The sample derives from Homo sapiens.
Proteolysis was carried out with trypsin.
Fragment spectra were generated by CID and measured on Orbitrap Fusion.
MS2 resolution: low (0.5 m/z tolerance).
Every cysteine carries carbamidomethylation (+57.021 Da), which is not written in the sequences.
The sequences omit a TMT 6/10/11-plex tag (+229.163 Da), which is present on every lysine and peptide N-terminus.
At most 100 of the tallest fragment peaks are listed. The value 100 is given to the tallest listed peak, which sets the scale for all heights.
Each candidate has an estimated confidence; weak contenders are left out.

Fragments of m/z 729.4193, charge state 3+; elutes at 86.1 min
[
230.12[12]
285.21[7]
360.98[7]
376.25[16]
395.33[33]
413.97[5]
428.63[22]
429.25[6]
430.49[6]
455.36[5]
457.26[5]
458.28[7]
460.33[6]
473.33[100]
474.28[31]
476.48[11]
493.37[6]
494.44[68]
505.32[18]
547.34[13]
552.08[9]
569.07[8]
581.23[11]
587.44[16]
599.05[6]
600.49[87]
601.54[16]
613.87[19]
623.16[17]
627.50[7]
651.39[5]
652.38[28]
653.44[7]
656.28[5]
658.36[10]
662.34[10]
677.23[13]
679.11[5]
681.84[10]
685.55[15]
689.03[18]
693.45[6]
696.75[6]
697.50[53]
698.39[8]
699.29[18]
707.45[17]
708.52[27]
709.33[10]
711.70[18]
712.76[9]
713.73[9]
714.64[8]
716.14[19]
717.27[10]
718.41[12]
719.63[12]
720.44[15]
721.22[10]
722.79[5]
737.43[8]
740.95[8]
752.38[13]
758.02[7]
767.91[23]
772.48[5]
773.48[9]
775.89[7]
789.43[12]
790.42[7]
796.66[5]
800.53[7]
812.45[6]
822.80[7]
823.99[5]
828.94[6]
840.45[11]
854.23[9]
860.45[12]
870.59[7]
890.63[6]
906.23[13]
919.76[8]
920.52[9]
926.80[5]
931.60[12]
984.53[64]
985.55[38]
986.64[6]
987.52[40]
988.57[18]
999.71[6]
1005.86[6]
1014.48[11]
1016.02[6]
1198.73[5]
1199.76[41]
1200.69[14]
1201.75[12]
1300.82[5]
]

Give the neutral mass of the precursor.
2185.236 Da, found by subtracting 1.00728 from the m/z and multiplying the difference by 3.

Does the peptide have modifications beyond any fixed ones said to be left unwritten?
No, none to report.

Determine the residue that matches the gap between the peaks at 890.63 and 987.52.
The residue mass of proline (P) is 97.05, which matches the gap of 96.89.

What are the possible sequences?
KPATEVDPTHFEK
Posterior probability: 99%

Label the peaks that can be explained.
y1 at 376.25, y4(2+) at 395.33, b5(2+) at 493.37, y6(2+) at 494.44, y2 at 505.32, y7(2+) at 552.08, b1 at 587.44, b7(2+) at 600.49, y3 at 652.38, y3+i at 653.44, b9(2+) at 699.29, b3-18 at 737.43, y11(2+) at 752.38, b10(2+) at 767.91, y4-17 at 772.48, y4 at 789.43, y4+i at 790.42, y12(2+) at 800.53, y5 at 890.63, b12(2+) at 906.23, y6 at 987.52, y6+i at 988.57, b7 at 1199.76, b7+i at 1200.69

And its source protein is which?
Tyrosine-protein kinase JAK1 (JAK1, P23458), residues 860 to 872.